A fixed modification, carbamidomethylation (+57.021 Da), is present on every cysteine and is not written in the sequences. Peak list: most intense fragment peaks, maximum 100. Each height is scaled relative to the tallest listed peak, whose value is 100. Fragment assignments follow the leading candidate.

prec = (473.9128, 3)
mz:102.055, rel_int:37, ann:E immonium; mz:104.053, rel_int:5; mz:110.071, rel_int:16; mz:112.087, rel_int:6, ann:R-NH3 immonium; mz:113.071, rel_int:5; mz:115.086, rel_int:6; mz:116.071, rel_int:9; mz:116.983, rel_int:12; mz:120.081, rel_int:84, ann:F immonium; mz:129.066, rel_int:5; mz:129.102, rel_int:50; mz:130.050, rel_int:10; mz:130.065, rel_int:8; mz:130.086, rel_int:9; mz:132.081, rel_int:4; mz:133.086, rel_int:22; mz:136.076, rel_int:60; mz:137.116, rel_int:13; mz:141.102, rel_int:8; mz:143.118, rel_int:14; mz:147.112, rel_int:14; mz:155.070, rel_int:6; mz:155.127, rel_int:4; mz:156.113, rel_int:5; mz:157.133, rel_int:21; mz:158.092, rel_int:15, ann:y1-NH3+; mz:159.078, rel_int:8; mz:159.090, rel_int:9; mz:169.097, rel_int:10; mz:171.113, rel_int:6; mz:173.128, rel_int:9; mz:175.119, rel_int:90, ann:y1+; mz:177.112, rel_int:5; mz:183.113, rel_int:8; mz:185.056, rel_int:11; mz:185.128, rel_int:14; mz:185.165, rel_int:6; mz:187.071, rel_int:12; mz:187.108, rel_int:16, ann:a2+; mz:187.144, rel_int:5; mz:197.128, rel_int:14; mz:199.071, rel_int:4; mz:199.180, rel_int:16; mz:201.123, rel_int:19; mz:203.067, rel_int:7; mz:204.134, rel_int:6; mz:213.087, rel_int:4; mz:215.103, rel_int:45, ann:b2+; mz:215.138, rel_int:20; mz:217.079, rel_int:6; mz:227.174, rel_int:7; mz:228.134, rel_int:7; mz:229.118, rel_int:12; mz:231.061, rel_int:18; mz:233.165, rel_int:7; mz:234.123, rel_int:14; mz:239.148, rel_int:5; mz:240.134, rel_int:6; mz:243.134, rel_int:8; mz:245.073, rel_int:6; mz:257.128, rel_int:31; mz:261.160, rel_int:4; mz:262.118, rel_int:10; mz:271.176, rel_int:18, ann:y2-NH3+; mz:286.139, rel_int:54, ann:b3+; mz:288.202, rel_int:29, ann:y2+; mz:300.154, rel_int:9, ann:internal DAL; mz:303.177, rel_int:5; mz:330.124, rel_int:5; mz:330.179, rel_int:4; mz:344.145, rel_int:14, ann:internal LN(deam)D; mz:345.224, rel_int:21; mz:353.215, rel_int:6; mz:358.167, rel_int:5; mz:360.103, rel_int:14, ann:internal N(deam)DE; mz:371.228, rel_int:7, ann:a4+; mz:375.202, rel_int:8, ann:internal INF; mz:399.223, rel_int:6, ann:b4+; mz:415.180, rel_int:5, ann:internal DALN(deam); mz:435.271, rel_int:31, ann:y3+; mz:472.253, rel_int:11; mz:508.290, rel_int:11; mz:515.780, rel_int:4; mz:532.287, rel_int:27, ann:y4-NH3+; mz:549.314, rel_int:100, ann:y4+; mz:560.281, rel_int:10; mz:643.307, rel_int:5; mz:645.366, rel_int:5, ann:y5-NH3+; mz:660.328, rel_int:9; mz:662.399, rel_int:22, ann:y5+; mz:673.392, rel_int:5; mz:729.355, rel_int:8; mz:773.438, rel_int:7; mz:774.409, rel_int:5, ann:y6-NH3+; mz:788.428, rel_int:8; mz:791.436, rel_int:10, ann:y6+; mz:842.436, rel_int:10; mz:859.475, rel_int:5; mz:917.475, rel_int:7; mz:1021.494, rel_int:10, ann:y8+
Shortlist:
1. VDALN(deam)DEINFLR [firm]
PTMs: deamidation on N5
Calculated mass: 1418.7042 Da
Precursor mass error: +8.7 ppm
Explained intensity: 46%
Bonds covered: 9 of 11

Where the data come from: Sampled organism(s): Homo sapiens. The protease here was trypsin. Method used for fragmentation: HCD.